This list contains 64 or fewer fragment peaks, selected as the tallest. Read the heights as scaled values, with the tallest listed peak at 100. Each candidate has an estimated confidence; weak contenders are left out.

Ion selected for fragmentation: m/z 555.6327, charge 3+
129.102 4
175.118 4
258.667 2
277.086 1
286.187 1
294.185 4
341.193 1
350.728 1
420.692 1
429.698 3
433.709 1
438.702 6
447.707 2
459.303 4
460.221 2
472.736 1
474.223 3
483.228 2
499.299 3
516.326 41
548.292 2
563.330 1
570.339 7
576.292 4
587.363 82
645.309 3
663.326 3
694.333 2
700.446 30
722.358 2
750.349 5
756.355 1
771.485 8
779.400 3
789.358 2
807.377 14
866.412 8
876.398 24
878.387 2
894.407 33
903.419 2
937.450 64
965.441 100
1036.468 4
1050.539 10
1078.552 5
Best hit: GASRGFSSGSAIAGGVKR
ID confidence: 0.99
Other possibilities: none close
Calculated monoisotopic mass: 1663.8754 Da | Backbone bonds with an ion: 10 of 17 | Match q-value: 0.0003 | Protein match: Keratin, type II cytoskeletal 4 (Krt4, P07744) | Location: 10-27 | Organism: Mus musculus
What each peak is: 175.118 [y1 +R], 459.303 [y4 +GVK], 516.326 [y5 +G], 258.667 [y5++], 587.363 [y6 +A], 294.185 [y6++], 700.446 [y7 +I], 350.728 [y7++], 771.485 [y8 +A], 576.292 [b6], 663.326 [b7 +S], 750.349 [b8 +S], 807.377 [b9 +G], 894.407 [b10 +S], 447.707 [b10++], 965.441 [b11 +A], 483.228 [b11++], 286.187 [y2-NH3], 499.299 [y5-NH3], 570.339 [y6-NH3], 645.309 [b7-H2O], 789.358 [b9-H2O], 876.398 [b10-H2O], 438.702 [b10-H2O++], 474.223 [b11-H2O++], 548.292 [a6], 722.358 [a8], 866.412 [a10], 937.450 [a11]

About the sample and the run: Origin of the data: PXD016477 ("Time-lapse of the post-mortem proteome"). The sample was sourced from Mus musculus. Sample conditions: strain: CBB6F1; material: mandible (dentary); genotype: wild type; treatment: post-mortem at 21 °C; time: 24 h post-mortem. enzyme=trypsin. Analysis was carried out on Q Exactive.